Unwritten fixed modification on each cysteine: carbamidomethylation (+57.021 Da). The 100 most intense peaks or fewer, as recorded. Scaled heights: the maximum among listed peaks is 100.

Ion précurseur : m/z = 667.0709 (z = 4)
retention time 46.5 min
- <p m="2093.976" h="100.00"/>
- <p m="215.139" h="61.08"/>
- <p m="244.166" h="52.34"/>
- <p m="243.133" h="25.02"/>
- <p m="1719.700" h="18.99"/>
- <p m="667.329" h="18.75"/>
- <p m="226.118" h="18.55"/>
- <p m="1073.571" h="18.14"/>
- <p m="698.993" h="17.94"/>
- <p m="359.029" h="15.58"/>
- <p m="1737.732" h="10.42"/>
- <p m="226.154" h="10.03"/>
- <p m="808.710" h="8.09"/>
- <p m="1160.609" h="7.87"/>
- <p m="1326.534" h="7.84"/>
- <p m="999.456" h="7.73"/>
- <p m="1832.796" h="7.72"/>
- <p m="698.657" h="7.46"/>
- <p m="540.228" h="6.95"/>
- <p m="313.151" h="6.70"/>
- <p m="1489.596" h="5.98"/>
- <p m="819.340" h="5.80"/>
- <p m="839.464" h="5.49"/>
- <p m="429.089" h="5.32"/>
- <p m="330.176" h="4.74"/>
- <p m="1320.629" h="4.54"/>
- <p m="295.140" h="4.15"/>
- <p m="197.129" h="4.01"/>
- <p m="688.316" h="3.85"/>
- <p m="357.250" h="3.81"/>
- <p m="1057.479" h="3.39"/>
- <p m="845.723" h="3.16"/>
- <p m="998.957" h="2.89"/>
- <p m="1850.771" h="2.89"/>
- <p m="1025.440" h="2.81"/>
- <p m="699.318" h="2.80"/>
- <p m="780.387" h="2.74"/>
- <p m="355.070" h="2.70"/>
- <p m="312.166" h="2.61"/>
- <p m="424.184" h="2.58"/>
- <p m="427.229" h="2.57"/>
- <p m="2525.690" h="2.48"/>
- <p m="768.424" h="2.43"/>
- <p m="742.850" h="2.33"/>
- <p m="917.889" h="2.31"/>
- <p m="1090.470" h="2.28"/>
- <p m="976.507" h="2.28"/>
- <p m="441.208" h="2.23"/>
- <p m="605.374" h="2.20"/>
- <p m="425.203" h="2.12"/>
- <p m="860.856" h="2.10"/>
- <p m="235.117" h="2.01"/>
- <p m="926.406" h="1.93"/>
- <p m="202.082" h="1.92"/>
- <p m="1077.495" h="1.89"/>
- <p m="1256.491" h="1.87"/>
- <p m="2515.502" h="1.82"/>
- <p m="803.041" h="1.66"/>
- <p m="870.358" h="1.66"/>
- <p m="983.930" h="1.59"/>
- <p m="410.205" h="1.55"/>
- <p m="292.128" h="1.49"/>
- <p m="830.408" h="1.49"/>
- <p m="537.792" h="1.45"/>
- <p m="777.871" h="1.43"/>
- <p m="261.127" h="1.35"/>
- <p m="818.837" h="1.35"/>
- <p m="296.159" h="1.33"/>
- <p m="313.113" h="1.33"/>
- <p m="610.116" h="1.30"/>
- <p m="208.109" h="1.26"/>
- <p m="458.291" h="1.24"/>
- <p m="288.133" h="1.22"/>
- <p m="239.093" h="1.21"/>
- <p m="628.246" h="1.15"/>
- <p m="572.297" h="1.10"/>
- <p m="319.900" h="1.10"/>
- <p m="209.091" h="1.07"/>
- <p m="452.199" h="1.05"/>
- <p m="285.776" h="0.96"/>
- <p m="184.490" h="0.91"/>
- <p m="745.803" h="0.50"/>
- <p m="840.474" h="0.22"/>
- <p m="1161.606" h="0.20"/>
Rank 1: LESNKPPTEDAYCSPHAYFTLPK, 99%
Matched intensity: 61%
Bonds covered: 14 of 22
Protein match: Protein PBN1 (SMACR_08100, A0A8S8ZMP2)
Taxon: Sordaria macrospora
Measured neutral mass: 2664.254 Da
Fragment annotation: 244.166: y2+ +PK; 357.250: y3+ +L; 458.291: y4+ +T; 605.374: y5+ +F; 768.424: y6+ +Y; 839.464: y7+ +A; 976.507: y8+ +H; 1073.571: y9+ +P; 1160.609: y10+ +S; 1320.629: y11+ +C; 777.871: y13++ +AY; 998.957: y17++; 2093.976: y18+ +P; 698.657: y18+++; 243.133: b2+ +LE; 572.297: b5+ +SNK; 226.154: y2-H2O+; 215.139: a2+; 202.082: int. SN; 235.117: int. PH; 296.159: int. PPT; 312.166: int. SNK-H2O; 330.176: int. SNK; 425.203: int. PPTE; 427.229: int. SNKP; 540.228: int. PPTED; 698.993: y18+++ iso1; 840.474: y7+ iso1; 1161.606: y10+ iso1

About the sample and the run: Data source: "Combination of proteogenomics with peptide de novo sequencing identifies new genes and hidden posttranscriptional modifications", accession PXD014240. The sample analysed here came from Sordaria macrospora. The sample: strain: R19027 (wild type); genotype: wild type; genome: PRJNA391581; material: mycelium; time: 7 days; medium: BMM liquid medium; method: trypsin digestion, pH 8. Enzymatic digestion was performed using trypsin.